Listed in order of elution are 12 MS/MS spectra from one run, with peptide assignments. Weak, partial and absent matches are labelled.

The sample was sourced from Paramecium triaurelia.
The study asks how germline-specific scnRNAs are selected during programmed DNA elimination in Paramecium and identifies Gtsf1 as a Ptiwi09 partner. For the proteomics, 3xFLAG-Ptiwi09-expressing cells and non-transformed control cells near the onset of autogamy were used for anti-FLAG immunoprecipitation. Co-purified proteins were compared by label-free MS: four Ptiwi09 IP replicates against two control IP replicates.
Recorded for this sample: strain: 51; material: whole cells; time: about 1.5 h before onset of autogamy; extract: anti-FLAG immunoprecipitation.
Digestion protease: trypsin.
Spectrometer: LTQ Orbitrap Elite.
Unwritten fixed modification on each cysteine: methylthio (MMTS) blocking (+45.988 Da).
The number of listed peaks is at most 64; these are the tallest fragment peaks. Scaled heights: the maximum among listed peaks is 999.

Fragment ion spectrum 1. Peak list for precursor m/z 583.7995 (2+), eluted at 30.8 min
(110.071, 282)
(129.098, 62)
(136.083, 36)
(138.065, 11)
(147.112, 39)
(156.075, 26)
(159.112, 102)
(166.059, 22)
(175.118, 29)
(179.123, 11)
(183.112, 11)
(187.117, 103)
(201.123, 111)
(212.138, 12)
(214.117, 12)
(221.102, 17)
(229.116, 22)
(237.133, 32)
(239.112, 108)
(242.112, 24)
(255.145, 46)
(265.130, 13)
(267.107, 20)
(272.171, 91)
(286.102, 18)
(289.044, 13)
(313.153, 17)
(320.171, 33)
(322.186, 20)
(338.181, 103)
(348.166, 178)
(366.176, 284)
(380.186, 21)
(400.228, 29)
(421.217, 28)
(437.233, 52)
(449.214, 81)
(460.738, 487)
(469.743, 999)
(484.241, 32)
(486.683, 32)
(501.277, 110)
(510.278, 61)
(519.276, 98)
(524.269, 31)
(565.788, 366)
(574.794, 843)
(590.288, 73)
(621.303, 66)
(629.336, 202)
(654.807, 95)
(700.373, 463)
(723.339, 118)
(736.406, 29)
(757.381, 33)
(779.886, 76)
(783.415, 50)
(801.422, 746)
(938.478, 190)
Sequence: none found

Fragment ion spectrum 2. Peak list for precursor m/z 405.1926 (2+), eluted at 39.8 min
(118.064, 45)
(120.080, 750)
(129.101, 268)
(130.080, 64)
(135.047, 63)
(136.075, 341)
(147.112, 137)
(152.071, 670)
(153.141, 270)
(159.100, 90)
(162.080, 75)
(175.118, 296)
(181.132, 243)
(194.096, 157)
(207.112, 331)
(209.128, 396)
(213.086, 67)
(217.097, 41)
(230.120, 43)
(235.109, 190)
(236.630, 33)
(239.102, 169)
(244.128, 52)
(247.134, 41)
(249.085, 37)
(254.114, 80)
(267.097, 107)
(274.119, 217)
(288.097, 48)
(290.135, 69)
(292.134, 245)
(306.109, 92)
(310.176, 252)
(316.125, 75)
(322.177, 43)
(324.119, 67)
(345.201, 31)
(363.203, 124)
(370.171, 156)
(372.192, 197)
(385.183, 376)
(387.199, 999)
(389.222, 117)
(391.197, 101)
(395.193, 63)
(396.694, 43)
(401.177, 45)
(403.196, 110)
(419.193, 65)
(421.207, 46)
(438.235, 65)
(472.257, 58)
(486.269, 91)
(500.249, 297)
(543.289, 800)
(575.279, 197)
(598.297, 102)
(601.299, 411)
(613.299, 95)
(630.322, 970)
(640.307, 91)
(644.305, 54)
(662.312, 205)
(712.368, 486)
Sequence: not identified

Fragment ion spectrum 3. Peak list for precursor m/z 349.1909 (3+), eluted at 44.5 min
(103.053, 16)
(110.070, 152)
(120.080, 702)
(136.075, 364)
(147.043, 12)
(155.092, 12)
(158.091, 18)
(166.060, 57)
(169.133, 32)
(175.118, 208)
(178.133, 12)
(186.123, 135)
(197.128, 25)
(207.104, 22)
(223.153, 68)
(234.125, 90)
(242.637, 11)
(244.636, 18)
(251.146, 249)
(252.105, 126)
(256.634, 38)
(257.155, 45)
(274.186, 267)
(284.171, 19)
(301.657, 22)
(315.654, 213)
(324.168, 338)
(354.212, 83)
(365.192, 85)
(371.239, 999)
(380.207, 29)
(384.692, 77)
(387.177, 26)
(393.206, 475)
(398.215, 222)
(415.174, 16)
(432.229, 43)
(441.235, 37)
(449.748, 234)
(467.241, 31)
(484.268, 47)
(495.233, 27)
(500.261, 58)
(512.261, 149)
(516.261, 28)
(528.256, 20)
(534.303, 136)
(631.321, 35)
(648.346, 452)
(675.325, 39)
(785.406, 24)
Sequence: FLHNYPVR
Probability: 0.99
Other contenders: none
Peaks accounted for: 175.118 is y1, 274.186 is y2, 371.239 is y3, 186.123 is y3(2+), 534.303 is y4, 648.346 is y5, 785.406 is y6, 393.206 is y6(2+), 449.748 is y7(2+), 398.215 is b3, 512.261 is b4, 256.634 is b4(2+), 675.325 is b5, 158.091 is y1-17, 354.212 is y3-17, 631.321 is y5-17, 384.692 is y6-17(2+), 441.235 is y7-17(2+), 380.207 is b3-18, 495.233 is b4-17, 484.268 is a4, 169.133 is int(PV-28), 197.128 is int(PV), 365.192 is int(LHN), 415.174 is int(HNY), 528.256 is int(LHNY), 110.070 is imm. H, 120.080 is imm. F, 136.075 is imm. Y

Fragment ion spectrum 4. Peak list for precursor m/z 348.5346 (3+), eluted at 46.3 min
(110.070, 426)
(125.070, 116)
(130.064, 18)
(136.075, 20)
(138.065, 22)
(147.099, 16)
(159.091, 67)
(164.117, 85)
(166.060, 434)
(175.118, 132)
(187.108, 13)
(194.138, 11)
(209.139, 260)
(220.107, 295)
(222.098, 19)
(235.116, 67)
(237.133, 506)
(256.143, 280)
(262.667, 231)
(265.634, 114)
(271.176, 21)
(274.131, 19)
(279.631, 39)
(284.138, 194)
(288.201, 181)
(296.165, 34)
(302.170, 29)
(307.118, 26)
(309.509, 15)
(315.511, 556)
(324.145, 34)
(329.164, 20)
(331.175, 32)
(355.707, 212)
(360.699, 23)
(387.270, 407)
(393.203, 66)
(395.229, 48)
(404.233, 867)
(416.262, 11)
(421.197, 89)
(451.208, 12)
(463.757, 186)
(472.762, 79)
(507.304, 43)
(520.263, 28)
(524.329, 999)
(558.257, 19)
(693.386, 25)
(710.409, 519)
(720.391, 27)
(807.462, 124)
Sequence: VHPWHVLR
Probability: 0.99
Other contenders: none
Peaks accounted for: 175.118 is y1, 288.201 is y2, 387.270 is y3, 194.138 is y3(2+), 524.329 is y4, 262.667 is y4(2+), 710.409 is y5, 355.707 is y5(2+), 807.462 is y6, 404.233 is y6(2+), 472.762 is y7(2+), 315.511 is y7(3+), 237.133 is b2, 520.263 is b4, 329.164 is b5(2+), 271.176 is y2-17, 507.304 is y4-17, 693.386 is y5-17, 209.139 is a2, 235.116 is int(HP), 256.143 is int(PW-28), 284.138 is int(PW), 324.145 is int(WH), 421.197 is int(HPW), 558.257 is int(HPWH), 110.070 is imm. H, 159.091 is imm. W

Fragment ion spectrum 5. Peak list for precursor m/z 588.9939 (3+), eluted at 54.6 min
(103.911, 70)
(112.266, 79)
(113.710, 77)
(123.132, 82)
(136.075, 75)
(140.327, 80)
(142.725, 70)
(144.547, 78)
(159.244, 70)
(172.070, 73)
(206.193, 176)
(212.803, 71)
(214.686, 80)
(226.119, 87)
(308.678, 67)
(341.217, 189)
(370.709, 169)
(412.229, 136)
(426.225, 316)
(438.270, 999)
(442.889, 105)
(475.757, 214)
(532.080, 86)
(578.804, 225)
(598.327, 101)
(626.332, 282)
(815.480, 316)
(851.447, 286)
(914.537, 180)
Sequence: no reliable match

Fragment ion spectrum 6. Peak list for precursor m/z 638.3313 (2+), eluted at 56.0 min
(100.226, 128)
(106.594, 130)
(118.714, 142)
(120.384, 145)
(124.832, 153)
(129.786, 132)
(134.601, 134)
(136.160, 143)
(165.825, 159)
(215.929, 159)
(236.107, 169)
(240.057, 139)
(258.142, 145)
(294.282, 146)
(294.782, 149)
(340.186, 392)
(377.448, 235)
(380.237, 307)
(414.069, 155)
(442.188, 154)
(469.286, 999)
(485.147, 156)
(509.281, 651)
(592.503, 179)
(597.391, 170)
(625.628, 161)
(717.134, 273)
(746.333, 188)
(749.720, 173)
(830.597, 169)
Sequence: unassigned

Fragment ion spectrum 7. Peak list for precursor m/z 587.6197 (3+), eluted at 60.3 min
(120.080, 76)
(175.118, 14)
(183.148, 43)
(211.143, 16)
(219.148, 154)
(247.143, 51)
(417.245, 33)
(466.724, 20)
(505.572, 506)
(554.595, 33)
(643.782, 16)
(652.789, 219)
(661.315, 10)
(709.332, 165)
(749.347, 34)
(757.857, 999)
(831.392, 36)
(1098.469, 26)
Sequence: VFPIEQDRDEDLER
Probability: 0.95
Other contenders: none
Peaks accounted for: 175.118 is y1, 417.245 is y3, 661.315 is y5, 466.724 is y7(2+), 652.789 is y10(2+), 709.332 is y11(2+), 757.857 is y12(2+), 505.572 is y12(3+), 831.392 is y13(2+), 554.595 is y13(3+), 247.143 is b2, 643.782 is y10-18(2+), 749.347 is y12-17(2+), 219.148 is a2, 183.148 is int(PI-28), 211.143 is int(PI), 120.080 is imm. F

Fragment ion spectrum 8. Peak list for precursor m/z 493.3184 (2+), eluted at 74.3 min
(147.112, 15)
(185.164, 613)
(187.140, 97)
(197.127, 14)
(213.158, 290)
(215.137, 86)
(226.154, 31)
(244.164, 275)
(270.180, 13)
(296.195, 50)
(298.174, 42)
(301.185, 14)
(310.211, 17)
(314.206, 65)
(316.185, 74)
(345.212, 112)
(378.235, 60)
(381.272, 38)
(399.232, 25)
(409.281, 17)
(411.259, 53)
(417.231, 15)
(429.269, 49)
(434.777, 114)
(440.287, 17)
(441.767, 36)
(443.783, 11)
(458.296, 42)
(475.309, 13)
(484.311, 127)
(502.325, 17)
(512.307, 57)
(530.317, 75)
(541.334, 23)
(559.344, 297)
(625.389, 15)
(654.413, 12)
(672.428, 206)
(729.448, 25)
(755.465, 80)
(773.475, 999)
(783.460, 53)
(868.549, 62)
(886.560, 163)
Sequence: unassigned

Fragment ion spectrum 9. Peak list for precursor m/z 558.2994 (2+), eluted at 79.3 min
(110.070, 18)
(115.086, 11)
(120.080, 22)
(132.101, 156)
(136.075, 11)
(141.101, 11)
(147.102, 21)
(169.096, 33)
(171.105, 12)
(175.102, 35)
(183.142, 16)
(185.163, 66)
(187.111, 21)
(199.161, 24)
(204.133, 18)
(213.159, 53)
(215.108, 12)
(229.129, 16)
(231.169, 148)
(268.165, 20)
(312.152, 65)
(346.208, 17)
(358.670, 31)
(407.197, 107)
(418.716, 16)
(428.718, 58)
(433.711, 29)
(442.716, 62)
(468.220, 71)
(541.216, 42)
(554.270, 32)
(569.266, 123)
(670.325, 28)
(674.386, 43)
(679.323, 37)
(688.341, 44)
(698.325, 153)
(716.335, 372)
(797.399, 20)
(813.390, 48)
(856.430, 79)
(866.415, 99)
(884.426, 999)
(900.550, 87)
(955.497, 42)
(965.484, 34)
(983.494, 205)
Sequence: none found

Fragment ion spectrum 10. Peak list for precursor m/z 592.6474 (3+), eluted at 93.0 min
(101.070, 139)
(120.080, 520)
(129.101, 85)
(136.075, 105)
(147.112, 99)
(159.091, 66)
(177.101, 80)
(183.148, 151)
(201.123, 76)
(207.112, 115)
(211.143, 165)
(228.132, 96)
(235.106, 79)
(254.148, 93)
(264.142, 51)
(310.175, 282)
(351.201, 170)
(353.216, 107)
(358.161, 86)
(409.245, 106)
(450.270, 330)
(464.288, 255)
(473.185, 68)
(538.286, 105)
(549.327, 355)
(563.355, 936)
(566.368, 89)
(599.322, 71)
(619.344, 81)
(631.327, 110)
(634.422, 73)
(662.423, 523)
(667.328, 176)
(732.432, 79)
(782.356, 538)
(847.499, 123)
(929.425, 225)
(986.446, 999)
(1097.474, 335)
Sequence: IPPGVVVQGFDEEVYK
Probability: 0.99
Other contenders: none
Peaks accounted for: 147.112 is y1, 310.175 is y2, 409.245 is y3, 538.286 is y4, 667.328 is y5, 782.356 is y6, 929.425 is y7, 986.446 is y8, 211.143 is b2, 464.288 is b5, 563.355 is b6, 662.423 is b7, 847.499 is b9, 129.101 is y1-18, 1097.474 is y9-17, 183.148 is a2, 228.132 is int(VQ), 254.148 is int(PGV), 351.201 is int(PPGV), 353.216 is int(PGVV), 358.161 is int(EEV), 450.270 is int(PPGVV), 473.185 is int(DEEV), 101.070 is imm. Q, 120.080 is imm. F, 136.075 is imm. Y

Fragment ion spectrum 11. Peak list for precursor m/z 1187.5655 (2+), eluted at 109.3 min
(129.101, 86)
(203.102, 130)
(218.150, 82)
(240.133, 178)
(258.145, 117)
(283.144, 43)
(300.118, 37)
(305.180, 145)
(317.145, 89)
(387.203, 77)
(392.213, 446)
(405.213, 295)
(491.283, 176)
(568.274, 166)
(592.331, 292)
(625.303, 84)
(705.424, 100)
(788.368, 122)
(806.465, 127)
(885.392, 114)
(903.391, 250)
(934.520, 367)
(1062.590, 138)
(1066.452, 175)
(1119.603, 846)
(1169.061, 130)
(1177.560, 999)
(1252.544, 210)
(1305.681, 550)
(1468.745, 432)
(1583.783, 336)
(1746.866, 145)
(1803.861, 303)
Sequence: not identified

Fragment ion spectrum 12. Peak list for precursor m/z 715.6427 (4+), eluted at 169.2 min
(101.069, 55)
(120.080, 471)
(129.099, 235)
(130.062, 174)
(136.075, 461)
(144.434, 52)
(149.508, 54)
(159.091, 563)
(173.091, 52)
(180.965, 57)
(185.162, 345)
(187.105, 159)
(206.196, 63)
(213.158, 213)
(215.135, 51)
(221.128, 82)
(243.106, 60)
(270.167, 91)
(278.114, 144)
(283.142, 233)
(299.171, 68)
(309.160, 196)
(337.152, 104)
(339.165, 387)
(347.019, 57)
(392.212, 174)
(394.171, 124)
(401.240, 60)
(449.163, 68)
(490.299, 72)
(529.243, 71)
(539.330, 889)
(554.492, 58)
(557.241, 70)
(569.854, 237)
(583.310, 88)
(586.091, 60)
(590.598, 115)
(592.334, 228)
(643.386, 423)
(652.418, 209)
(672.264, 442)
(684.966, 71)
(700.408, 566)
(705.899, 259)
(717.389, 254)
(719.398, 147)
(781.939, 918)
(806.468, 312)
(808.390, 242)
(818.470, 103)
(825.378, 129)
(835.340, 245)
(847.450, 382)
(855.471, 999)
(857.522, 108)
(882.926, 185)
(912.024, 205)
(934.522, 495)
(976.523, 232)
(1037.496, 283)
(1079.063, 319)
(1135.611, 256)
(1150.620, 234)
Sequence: VLTFKLCWLFYNFTGSIKIPAPVR
Probability: 0.90
Other contenders: none
Peaks accounted for: 539.330 is y5, 270.167 is y5(2+), 652.418 is y6, 569.854 is y11(2+), 643.386 is y12(2+), 700.408 is y13(2+), 781.939 is y14(2+), 855.471 is y15(2+), 912.024 is y16(2+), 213.158 is b2, 1150.620 is b9, 185.162 is a2, 278.114 is int(YN), 490.299 is int(LTFK), 120.080 is imm. F, 136.075 is imm. Y, 159.091 is imm. W